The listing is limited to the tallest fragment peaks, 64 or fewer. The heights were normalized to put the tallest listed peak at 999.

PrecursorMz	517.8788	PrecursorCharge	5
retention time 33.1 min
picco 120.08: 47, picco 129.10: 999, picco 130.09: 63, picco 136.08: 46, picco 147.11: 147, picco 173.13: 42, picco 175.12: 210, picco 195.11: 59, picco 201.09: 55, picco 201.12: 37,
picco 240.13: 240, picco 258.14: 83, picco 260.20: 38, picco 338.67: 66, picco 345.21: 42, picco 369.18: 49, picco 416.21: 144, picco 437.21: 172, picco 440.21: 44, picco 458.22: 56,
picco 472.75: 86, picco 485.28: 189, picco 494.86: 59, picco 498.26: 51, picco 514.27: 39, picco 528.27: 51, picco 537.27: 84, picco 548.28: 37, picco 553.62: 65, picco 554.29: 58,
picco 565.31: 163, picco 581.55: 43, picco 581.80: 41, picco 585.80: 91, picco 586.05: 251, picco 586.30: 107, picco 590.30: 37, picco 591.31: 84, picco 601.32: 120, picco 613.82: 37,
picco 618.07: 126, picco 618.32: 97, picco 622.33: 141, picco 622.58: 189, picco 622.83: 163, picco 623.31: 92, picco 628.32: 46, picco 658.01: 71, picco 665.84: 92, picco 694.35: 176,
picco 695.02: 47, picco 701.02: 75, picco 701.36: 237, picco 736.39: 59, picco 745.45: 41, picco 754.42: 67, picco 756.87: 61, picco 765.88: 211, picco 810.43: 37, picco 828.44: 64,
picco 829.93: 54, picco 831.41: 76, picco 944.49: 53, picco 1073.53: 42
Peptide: VKEKEAELKEAEKELHEKFDR, 0.99
Modified residues: none
Share of listed intensity explained: 39%
Cleavages seen: 15 of 20
Organism: Homo sapiens
Measured neutral mass: 2584.358 Da
Stretches of unproven order: V1-K4, A6-E7, F19-D20
Assignments:
701.36 → y11^2+
765.88 → y12^2+
175.12 → y1
694.35 → y5
437.21 → y3
565.31 → y4
416.21 → y6^2+
601.32 → y9^2+
665.84 → y10^2+
472.75 → y7^2+
537.27 → y8^2+
591.31 → y14^3+
831.41 → y6
701.02 → y17^3+
658.01 → y16^3+
338.67 → y5-H2O^2+
553.62 → y13^3+
756.87 → y12-H2O^2+
458.22 → int EKEA
829.93 → y13^2+
944.49 → y7
528.27 → y8-H2O^2+
120.08 → immonium F
1073.53 → y8
514.27 → prec-H2O^5+
548.28 → y4-NH3

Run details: Sample organism: Homo sapiens. Sample details: clinical group: histologically normal; time: fetal; material: heart; extract: basic reversed-phase peptide fractionation; method: basic reversed-phase fractionation, LTQ Orbitrap Elite; fraction: 08. Digested with trypsin. Fragmentation was done with HCD.